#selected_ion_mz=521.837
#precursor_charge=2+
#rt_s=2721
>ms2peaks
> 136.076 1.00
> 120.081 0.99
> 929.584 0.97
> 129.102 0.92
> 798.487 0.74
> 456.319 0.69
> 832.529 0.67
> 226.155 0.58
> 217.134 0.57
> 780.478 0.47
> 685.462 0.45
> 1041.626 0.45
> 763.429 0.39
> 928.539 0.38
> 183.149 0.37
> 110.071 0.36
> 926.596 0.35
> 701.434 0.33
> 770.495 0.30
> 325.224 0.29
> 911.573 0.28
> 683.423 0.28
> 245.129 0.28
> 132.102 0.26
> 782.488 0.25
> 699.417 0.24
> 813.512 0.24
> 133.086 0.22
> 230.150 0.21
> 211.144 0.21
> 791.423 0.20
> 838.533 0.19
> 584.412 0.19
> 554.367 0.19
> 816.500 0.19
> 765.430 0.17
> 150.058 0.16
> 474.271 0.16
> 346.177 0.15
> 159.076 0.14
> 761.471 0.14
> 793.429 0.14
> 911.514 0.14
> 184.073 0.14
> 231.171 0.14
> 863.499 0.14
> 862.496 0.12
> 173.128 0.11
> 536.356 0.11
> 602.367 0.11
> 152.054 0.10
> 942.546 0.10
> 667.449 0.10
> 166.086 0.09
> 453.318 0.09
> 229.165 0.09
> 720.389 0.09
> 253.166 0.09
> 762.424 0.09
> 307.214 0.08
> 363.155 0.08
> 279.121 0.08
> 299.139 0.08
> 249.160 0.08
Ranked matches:
* LPFTKPKVI, 99%
Mods: none
Theoretical neutral mass: 1041.6587 Da
Matched intensity: 35%
Bond coverage: 7 of 8
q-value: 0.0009
Source protein: Zinc finger protein 354A (ZNF354A, O60765)
Taxon: Homo sapiens
Observed mass: 1041.659 Da
Residues the ladder does not order: P6-K7
Fragment assignments: [(120.081, "immonium F"), (929.584, "y8"), (456.319, "y4"), (832.529, "y7"), (685.462, "y6"), (183.149, "a2"), (325.224, "internal PKV"), (911.573, "b8"), (132.102, "y1"), (699.417, "internal PFTKPK"), (211.144, "b2"), (584.412, "y5"), (474.271, "internal PFTK"), (346.177, "internal PFT"), (231.171, "y2"), (667.449, "y6-H2O"), (453.318, "internal KPKV")]

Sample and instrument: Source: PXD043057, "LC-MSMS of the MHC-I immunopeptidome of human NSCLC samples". Sample from Homo sapiens. The sample: material: lung tumor tissue; clinical group: non-small cell lung carcinoma; extract: MHC class I immunoprecipitation (W6/32), eluted peptides. Take into account that no protease digestion was applied to these peptides. Acquisition instrument: orbitrap.